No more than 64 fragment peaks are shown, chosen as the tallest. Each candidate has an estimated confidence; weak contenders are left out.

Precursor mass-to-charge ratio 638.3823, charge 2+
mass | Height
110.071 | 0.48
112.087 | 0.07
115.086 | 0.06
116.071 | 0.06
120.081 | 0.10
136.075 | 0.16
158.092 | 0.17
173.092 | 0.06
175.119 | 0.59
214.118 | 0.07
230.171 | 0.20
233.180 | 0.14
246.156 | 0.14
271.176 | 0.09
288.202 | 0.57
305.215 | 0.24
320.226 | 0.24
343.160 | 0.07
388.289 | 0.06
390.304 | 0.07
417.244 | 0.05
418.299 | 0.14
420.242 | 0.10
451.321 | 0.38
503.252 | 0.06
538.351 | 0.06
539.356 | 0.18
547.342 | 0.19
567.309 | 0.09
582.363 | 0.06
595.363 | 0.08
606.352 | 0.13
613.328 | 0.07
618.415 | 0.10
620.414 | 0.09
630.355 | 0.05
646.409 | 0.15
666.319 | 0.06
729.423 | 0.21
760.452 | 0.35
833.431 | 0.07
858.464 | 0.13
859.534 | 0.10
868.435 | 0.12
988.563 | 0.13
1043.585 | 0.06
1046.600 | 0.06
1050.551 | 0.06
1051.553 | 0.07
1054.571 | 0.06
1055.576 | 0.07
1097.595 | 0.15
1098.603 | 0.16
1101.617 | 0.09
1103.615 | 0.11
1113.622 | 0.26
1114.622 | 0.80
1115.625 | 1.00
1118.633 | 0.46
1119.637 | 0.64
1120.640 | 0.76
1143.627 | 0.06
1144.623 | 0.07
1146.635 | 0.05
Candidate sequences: {"[TMTpro]-IEVNVELR": 0.99}
Mods: a TMTpro tag on the N-terminus
Molecular formula: C50[13C]7H99N13[15N]2O17
Error: -1.4 ppm
Matched intensity: 29%
Backbone bonds with an ion: 7 of 7
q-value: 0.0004
Source protein: Importin subunit alpha-1 (KPNA2, P52292)
Residues: 32-39
Precursor neutral mass: 1274.750 Da
Assignments:
mz,ion
112.09,Imm-R-NH3
158.09,y1-NH3
175.12,y1
271.18,y2-NH3
288.20,y2
305.22,tag ion
343.16,internal-EVN
390.30,a1
417.24,y3
418.30,b1
547.34,b2
613.33,y5-NH3
618.42,a3
630.36,y5
646.41,b3
729.42,y6
760.45,b4
858.46,y7
988.56,b6

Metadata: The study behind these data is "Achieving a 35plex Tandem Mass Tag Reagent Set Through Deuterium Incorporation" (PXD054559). Biological source: Homo sapiens. Recorded for this sample: material: cells. The proteins had been digested by trypsin. The spectra were recorded with HCD fragmentation.